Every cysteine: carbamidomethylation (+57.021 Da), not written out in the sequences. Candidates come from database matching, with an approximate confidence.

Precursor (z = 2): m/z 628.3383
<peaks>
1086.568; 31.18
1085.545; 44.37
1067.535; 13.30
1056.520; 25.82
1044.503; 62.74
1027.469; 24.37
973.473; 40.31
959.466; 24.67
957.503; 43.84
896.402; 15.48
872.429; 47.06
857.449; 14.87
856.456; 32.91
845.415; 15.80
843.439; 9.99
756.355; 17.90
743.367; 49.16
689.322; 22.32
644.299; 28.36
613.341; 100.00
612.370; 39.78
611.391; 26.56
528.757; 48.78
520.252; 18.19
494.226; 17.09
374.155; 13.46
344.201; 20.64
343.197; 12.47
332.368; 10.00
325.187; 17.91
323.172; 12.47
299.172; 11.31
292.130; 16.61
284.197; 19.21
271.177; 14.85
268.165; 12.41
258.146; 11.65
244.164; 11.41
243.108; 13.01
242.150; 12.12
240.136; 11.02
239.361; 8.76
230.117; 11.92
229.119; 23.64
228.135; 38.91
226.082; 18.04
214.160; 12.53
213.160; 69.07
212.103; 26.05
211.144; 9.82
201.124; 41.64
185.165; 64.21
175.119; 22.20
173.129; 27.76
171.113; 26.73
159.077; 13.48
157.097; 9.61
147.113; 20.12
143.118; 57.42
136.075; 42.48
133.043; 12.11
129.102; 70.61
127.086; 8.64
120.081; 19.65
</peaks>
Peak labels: 374.155 y3 +PEE | 644.299 y5 +NR | 743.367 y6 +V | 856.456 y7 +I | 957.503 y8 +T | 1085.545 y10 +GA | 171.113 b2 +AV | 228.135 b3 +G | 299.172 b4 +A | 612.370 b7 +TIV | 1067.535 y10-H2O | 143.118 a2 | 271.177 a4 | 343.197 int(GATI)
Likeliest peptide: AVGATIVNRPEE (prob. 99%)
Precursor neutral mass: 1254.662 Da | Peptide ends: one end was not made by the enzyme | Order taken from the database: A1-V2, N8-R9, P10-E12

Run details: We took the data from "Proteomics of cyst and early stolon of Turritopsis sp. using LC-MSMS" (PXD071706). Digestion protease: trypsin. MS2 spectra: HCD, acquired on LTQ Orbitrap.